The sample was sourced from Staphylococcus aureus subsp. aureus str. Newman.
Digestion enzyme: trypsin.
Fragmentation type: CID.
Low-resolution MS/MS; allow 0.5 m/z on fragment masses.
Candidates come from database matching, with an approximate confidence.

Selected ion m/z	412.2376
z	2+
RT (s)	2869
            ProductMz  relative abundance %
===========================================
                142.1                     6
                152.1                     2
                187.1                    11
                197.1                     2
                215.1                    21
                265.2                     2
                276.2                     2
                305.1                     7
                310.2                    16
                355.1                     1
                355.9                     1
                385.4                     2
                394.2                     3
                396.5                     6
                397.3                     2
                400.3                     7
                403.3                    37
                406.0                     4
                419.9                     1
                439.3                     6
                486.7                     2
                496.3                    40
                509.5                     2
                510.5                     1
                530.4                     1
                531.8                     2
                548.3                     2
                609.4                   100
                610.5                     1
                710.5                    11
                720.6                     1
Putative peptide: ITIGYTR
Probability: 99%
Runners-up: none in contention
Mods: none
Theoretical neutral mass: 822.4600 Da
Precursor error: +0.8 ppm
Cleavages seen: 5 of 6
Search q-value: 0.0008
Species: Staphylococcus aureus
Measured neutral mass: 822.461 Da
Order taken from the database: T6-R7
Fragment assignments:
- a2, 187.1
- b2-H2O, 197.1
- b2, 215.1
- y2, 276.2
- y5^2, 305.1
- b3-H2O, 310.2
- b4, 385.4
- p-H2O^2, 403.3
- y3, 439.3
- y4, 496.3
- b5, 548.3
- y5, 609.4
- y5 isotope, 610.5
- y6, 710.5